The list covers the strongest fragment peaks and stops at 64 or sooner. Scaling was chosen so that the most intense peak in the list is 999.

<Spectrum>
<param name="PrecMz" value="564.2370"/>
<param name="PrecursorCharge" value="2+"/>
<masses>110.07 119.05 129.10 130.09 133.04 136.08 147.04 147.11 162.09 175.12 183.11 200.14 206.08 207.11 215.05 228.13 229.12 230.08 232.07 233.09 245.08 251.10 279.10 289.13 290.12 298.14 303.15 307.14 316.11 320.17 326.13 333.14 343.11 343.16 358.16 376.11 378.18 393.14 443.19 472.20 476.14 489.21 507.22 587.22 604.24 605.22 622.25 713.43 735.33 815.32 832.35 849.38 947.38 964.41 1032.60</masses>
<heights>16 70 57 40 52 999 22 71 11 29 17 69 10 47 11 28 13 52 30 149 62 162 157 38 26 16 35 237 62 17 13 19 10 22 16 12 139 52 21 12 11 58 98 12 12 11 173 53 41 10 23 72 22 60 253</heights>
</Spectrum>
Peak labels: imm(Y) = 136.08 | y2 = 307.14 | y5 = 622.25 | a2 = 251.10 | b2 = 279.10 | y3 = 378.18 | y4 = 507.22 | y7 = 849.38 | y1 = 147.11 | internal NI-CO = 200.14 | internal DEA = 316.11 | internal DE = 245.08 | y8 = 964.41 | y4-H2O = 489.21 | y1-H2O = 129.10 | internal DN = 230.08 | imm(C(cam)) = 133.04 | b3 = 393.14 | y6 = 735.33 | y1-NH3 = 130.09 | y2-H2O = 289.13 | internal AC(+57.02) = 232.07 | internal NI = 228.13 | y2-NH3 = 290.12 | y7-NH3 = 832.35 | internal DNI = 343.16 | y8-NH3 = 947.38 | internal IDE = 358.16 | internal ID = 229.12 | y5-H2O = 604.24 | b3-NH3 = 376.11 | internal NIDE = 472.20 | internal DEAC(+57.02) = 476.14 | y5-NH3 = 605.22
Best match: YDNIDEAC(+57.02)K
Conf.: 0.99
Modified residues: carbamidomethylation on C8
Elemental formula: C46H70N12O19S
Theoretical neutral mass: 1126.4601 Da
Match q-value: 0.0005

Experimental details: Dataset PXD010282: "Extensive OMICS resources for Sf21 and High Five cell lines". The study's record names Spodoptera frugiperda and Trichoplusia ni. Sample details: strain: Sf21; material: cells; extract: tryptic peptides, high pH reversed-phase prefractionated; method: MaxQuant Andromeda peak list, HCD FTMS. The protease used was trypsin. Multiply charged fragments may be listed at their singly charged m/z, since the data were charge-deconvoluted.